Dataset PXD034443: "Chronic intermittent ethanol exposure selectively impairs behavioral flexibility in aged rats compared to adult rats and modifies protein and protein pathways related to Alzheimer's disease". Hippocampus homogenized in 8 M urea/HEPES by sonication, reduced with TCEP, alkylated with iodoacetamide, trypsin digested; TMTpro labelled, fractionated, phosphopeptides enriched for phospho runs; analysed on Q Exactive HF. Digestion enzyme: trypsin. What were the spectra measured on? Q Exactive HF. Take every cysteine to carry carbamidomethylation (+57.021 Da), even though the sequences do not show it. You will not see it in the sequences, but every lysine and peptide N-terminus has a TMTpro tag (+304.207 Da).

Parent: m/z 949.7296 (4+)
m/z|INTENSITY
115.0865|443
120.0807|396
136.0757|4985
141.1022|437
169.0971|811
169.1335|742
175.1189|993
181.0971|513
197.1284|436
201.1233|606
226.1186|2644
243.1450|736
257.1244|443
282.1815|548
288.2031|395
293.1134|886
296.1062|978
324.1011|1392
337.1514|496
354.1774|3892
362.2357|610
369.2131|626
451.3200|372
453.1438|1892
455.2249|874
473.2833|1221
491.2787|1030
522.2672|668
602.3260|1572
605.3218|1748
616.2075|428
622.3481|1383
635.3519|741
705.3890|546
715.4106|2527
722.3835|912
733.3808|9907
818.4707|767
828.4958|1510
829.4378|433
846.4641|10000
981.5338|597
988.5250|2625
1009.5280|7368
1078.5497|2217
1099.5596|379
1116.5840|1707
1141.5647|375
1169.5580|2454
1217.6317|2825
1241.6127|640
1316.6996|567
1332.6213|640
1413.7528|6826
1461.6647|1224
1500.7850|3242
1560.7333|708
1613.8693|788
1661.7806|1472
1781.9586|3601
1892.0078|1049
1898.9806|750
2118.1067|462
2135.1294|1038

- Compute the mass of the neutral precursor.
  Using (m/z − 1.00728) × 4, the mass is 3794.889 Da.

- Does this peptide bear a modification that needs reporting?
  No.

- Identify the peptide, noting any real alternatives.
  1. GENQLYCYEVTPQQPALSPVTQCILENALR - 99%

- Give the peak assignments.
  136.0757 → immonium Y
141.1022 → internal PA-CO
169.0971 → internal PA
169.1335 → internal PV-CO
175.1189 → y1
197.1284 → internal PV
201.1233 → internal VT
226.1186 → internal PQ
257.1244 → internal QQ
282.1815 → internal PAL
288.2031 → y2
293.1134 → internal YE
296.1062 → internal YC-CO
324.1011 → internal YC
354.1774 → internal PQQ
362.2357 → b1
369.2131 → internal PALS
453.1438 → internal CYE
455.2249 → internal TPQQ
473.2833 → y4
491.2787 → b2
522.2672 → internal PQQPA
602.3260 → y5
605.3218 → b3
616.2075 → internal YCYE
635.3519 → internal PQQPAL
705.3890 → a4
715.4106 → y6
733.3808 → b4
818.4707 → a5
828.4958 → y7
829.4378 → b5-NH3
846.4641 → b5
981.5338 → a6
988.5250 → y8
1009.5280 → b6
1099.5596 → y9-NH3
1116.5840 → y9
1141.5647 → a7
1169.5580 → b7
1217.6317 → y10
1316.6996 → y11
1332.6213 → b8
1413.7528 → y12
1461.6647 → b9
1500.7850 → y13
1560.7333 → b10
1613.8693 → y14
1661.7806 → b11
1781.9586 → y16
1892.0078 → y17-H2O
2118.1067 → y19-NH3
2135.1294 → y19

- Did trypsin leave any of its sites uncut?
  No missed cleavages.

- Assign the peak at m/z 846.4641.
  The ion b5 gives the peak at m/z 846.4641; it corresponds to the first 5 residues (GENQL), charge 1+.

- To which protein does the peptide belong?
  Coronin-7 (Coro7, O35828), residues 281 to 310; it is shared, with other genes numbering 1.